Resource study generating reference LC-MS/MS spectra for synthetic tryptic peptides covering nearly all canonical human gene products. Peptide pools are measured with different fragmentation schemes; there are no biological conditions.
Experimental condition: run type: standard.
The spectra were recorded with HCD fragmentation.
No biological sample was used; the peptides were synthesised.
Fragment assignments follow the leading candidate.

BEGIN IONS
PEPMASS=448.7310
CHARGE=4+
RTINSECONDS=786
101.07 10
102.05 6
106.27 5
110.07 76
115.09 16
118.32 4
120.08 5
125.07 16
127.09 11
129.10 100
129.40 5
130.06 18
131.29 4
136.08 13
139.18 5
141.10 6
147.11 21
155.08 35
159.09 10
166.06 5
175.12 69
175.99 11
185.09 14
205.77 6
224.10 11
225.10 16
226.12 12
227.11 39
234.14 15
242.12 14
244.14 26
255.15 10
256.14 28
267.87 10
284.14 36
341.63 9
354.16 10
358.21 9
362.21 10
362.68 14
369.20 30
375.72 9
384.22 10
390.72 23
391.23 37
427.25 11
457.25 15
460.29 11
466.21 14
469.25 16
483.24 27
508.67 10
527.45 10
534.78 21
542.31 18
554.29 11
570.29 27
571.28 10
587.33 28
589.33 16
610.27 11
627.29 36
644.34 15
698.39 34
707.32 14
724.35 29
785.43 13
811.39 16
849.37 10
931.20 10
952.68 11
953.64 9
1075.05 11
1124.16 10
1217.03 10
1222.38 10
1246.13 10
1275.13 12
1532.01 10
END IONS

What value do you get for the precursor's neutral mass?
Result 1790.895 Da; calc: (m/z − 1.00728) × 4.

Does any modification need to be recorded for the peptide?
No.

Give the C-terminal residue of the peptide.
Arginine (R).

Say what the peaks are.
110.07 Imm-H
175.12 y1
227.11 b2-NH3
627.29 y6
698.39 b6
369.20 y3
724.35 y7
570.29 b5
483.24 y4
244.14 b2
534.78 b9++
542.31 a5
811.39 y8
469.25 b4
466.21 y4-NH3
362.68 y7++
707.32 y7-NH3
242.12 int SPG
224.10 int SPG-H2O
610.27 y6-NH3
159.09 Imm-W
354.16 y7-NH3++
101.07 Imm-Q
358.21 int QTK

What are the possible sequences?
{"SRPQTKPWSPGSNGHR": "99%"}

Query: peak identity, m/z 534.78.
m/z 534.78 corresponds to b9++, i.e. the first 9 residues (SRPQTKPWS), charge 2+.

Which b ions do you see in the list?
b2, b4, b5, b6 and b9.

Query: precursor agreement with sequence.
+1.4 ppm, based on a calculated m/z of 448.7304.